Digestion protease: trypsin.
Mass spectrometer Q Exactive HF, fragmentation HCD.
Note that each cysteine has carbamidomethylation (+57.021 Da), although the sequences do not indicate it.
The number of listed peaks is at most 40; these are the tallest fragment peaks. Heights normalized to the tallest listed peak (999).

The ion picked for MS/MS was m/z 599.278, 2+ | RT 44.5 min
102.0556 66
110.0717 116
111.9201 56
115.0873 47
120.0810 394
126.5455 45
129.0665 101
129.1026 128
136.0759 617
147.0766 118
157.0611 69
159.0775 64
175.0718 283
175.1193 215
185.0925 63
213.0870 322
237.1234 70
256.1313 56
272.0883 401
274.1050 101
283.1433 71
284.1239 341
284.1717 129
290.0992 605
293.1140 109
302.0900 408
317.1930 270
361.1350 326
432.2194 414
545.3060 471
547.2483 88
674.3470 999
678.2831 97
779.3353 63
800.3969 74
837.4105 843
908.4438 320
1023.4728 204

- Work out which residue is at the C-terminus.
  R, arginine.

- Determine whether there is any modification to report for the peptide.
  No, there is none to report.

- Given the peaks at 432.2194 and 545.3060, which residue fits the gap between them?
  With a residue mass of 113.0841, leucine or isoleucine (L/I) matches the gap of 113.0866.

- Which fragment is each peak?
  {"175.1193": "y1 +R", "317.1930": "y3 +AA", "432.2194": "y4 +D", "545.3060": "y5 +L", "674.3470": "y6 +E", "837.4105": "y7 +Y", "908.4438": "y8 +A", "1023.4728": "y9 +D", "175.0718": "b2 +SS", "290.0992": "b3 +D", "361.1350": "b4 +A", "547.2483": "y10-17^2", "157.0611": "b2-18", "272.0883": "b3-18", "147.0766": "a2", "274.1050": "internal-SDA", "293.1140": "internal-YE", "102.0556": "immonium E", "136.0759": "immonium Y"}

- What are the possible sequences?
  SSDAYELDAAR, probability 90%

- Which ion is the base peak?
  The m/z 674.3470 peak is y6, meaning the last 6 residues (ELDAAR), charge 1+.

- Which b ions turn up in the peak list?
  b2, b3 and b4.